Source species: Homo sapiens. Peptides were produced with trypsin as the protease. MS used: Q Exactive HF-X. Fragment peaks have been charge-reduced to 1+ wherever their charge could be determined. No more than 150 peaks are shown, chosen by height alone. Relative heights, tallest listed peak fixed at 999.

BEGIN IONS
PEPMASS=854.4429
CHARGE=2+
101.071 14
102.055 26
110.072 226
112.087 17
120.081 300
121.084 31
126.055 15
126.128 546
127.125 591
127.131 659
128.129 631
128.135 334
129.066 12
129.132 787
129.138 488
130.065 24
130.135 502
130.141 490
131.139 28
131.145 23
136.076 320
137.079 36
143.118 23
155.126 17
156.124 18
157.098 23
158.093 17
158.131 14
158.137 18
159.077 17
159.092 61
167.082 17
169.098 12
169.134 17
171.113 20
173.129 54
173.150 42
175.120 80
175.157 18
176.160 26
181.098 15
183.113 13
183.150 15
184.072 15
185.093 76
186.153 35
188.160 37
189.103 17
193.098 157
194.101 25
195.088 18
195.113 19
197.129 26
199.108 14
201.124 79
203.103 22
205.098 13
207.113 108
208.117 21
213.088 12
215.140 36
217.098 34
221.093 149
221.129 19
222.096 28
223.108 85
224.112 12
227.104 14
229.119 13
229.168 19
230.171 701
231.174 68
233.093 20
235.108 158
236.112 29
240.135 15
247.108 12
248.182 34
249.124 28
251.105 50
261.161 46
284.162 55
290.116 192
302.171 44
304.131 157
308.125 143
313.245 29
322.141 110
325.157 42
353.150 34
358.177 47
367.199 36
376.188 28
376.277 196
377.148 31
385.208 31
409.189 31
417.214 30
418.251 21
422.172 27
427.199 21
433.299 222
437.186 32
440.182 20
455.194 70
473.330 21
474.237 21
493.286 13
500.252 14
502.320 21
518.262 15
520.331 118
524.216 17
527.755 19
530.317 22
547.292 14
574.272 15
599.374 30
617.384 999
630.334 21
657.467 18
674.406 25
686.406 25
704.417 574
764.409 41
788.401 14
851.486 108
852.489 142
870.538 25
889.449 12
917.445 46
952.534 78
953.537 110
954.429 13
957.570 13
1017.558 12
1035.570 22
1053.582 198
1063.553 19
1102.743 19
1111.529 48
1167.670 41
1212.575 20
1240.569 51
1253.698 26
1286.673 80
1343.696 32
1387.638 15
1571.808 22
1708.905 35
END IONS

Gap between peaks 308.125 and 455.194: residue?
The observed gap, 147.069, agrees with the residue mass of phenylalanine (F), 147.068.

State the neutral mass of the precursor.
Taking the proton mass 1.00728 off the m/z and then multiplying by 2 gives 1706.871 Da.

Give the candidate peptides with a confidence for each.
GYSFSLTTFSPSGK(+229.16), 99%

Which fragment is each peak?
{"120.08": "imm(F)", "121.08": "imm(F) 13C", "126.13": "reporter", "127.13": "reporter", "127.13": "reporter", "128.13": "reporter", "128.14": "reporter", "129.13": "reporter", "129.14": "reporter", "130.14": "reporter", "130.14": "reporter", "131.14": "reporter", "131.15": "reporter", "136.08": "imm(Y)", "137.08": "imm(Y) 13C", "157.10": "internal-SP-CO", "167.08": "internal-SP-H2O", "173.13": "internal-SL-CO", "183.11": "internal-SL-H2O", "185.09": "internal-SP", "193.10": "a2", "194.10": "a2 13C", "197.13": "internal-LT-H2O", "201.12": "internal-SL", "203.10": "internal-TT", "207.11": "internal-SF-CO", "208.12": "internal-SF-CO 13C", "215.14": "internal-LT", "217.10": "internal-SF-H2O", "221.09": "b2", "221.13": "internal-TF-CO", "222.10": "b2 13C", "223.11": "internal-YS-CO", "224.11": "internal-YS-CO 13C", "230.17": "intact tag", "231.17": "intact tag 13C", "233.09": "internal-YS-H2O", "235.11": "internal-SF", "236.11": "internal-SF 13C", "249.12": "internal-TF", "251.11": "internal-YS", "284.16": "internal-SLT-H2O", "290.12": "b3-H2O", "302.17": "internal-SLT", "304.13": "internal-SFS-H2O", "308.13": "b3", "322.14": "internal-SFS", "376.28": "y1", "427.20": "a4", "433.30": "y2", "437.19": "b4-H2O", "455.19": "b4", "502.32": "y3-H2O", "520.33": "y3", "524.22": "b5-H2O", "599.37": "y4-H2O", "617.38": "y4", "686.41": "y5-H2O", "704.42": "y5", "851.49": "y6", "952.53": "y7", "1035.57": "y8-H2O", "1053.58": "y8", "1253.70": "y10"}

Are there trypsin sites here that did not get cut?
The peptide contains none.